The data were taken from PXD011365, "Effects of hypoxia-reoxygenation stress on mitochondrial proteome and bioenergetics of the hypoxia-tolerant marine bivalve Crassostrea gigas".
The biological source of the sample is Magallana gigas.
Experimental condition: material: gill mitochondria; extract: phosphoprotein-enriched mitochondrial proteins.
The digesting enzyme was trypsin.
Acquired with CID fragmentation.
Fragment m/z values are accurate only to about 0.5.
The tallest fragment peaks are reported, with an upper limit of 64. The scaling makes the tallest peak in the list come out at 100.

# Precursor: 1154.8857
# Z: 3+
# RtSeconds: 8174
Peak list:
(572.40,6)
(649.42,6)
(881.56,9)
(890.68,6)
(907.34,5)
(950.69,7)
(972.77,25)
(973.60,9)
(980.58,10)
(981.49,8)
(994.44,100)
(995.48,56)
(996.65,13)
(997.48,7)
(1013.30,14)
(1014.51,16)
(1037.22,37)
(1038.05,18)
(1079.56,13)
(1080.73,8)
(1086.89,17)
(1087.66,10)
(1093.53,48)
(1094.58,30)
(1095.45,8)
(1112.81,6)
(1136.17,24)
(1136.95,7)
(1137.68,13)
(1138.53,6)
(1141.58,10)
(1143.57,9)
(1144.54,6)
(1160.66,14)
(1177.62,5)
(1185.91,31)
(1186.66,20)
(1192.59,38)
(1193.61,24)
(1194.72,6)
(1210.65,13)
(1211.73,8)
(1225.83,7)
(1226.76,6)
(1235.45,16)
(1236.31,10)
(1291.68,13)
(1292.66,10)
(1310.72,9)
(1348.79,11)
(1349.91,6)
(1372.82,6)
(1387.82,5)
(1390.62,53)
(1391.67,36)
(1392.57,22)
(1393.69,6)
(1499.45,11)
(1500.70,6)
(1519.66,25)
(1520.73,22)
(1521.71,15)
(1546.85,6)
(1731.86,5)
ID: unidentified